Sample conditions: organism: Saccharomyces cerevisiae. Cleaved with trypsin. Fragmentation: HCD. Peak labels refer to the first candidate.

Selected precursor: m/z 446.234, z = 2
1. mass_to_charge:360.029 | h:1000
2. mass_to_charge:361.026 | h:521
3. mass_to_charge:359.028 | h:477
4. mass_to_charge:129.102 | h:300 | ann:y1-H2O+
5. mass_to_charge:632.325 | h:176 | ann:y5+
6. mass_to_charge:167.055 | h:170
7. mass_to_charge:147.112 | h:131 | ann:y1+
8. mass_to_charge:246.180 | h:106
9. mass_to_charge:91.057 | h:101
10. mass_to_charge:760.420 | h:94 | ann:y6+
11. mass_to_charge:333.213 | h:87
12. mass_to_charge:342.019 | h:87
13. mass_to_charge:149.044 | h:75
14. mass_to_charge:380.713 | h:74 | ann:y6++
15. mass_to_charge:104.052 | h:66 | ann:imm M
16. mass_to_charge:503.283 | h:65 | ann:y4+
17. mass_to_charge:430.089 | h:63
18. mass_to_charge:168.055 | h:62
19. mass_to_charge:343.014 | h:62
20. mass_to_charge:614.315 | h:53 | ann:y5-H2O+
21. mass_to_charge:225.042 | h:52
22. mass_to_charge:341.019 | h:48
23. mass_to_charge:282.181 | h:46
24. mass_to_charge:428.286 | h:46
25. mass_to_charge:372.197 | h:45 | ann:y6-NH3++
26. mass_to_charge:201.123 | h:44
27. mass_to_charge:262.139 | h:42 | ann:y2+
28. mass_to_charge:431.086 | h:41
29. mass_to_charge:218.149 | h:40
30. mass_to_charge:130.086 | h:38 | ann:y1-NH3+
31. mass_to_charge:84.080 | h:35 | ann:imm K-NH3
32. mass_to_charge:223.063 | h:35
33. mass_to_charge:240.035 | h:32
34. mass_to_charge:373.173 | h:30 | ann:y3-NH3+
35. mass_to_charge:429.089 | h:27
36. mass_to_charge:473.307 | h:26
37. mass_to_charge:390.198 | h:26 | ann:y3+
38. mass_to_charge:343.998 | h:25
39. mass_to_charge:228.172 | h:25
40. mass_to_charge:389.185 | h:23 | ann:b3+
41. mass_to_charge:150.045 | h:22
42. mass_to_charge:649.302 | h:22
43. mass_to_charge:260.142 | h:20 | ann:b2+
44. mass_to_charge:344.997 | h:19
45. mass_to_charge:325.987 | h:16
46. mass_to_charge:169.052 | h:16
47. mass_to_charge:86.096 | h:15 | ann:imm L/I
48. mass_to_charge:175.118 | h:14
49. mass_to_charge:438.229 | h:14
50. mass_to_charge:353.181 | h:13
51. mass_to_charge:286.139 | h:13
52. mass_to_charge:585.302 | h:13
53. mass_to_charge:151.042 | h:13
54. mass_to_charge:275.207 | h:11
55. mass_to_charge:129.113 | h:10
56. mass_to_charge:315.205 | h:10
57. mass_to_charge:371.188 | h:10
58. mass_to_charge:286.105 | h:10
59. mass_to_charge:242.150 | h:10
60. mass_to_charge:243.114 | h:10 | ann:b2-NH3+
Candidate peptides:
* MKELQDK (confidence 0.99)
PTMs: none | Molecular formula: C37H66N10O13S | Monoisotopic mass: 890.4532 Da | Bond coverage: 6 of 6 | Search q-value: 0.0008 | Precursor neutral mass: 890.453 Da | Order taken from the database: none